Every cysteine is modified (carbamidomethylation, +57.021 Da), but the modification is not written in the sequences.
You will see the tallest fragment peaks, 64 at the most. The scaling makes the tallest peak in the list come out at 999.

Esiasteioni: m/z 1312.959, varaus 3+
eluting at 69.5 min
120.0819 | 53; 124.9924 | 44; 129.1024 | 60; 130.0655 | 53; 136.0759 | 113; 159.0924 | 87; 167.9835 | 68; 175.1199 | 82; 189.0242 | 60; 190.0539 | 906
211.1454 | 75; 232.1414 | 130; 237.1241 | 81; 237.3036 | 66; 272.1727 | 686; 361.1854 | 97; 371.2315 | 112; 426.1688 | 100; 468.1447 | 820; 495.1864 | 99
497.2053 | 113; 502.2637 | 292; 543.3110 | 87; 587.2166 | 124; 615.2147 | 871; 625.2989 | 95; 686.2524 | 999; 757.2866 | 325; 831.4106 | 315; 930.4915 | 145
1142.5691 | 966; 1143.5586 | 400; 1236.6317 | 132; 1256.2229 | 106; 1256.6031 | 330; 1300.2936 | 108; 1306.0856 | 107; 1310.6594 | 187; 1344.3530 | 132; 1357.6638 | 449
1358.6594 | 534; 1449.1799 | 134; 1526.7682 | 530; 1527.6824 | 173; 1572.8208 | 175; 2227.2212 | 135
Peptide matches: {"[Acetyl]-M[Oxidation]YDFAAEPGNNELTVNEGEIITITNPDVGGGWLEGR": 0.90}
Modifications: acetylation on the N-terminus and oxidation on M1
From protein: Sorting nexin-9 (SNX9, Q9Y5X1)
Protein positions: 8-43
Protein's organism: Homo sapiens
Ions assigned: imm. F at 120.0819, imm. Y at 136.0759, imm. W at 159.0924, y1 at 175.1199, b1 at 190.0539, y2 at 232.1414, y3 at 361.1854, internal-YDF at 426.1688, b3 at 468.1447, internal-YDFA at 497.2053, a4 at 587.2166, b4 at 615.2147, internal-PGNNEL at 625.2989, b5 at 686.2524, b6 at 757.2866, y8 at 831.4106, y9 at 930.4915, y11 at 1142.5691, y12 at 1256.6031, y13 at 1357.6638, y13 13C at 1358.6594

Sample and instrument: Sample: Homo sapiens. Acquired with HCD fragmentation.